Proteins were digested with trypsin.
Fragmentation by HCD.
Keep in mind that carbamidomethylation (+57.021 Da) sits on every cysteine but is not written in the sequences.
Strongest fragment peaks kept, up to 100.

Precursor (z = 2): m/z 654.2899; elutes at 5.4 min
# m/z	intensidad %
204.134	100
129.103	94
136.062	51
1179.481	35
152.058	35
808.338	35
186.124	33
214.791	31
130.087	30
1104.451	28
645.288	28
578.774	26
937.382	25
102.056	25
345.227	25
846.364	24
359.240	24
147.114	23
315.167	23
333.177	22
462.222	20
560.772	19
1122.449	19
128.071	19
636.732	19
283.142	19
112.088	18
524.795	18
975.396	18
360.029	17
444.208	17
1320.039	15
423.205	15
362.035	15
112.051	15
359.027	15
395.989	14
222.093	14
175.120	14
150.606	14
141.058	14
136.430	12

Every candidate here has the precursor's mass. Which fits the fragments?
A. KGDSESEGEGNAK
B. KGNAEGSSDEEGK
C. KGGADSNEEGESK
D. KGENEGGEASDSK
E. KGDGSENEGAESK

(B)

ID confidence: 99%
Peak labels: 147.114 [y(1)] | 204.134 [y(2)] | 333.177 [y(3)] | 462.222 [y(4)] | 808.338 [y(8)] | 937.382 [y(9)] | 1122.449 [y(11)] | 1179.481 [y(12)] | 186.124 [b(2)] | 846.364 [b(9)] | 975.396 [b(10)] | 1104.451 [b(11)] | 129.103 [y(1)-H2O] | 130.087 [y(1)-NH3] | 315.167 [y(3)-H2O] | 444.208 [y(4)-H2O] | 283.142 [b(3)-NH3] | 645.288 [precursor-H2O++] | 102.056 [imm. E]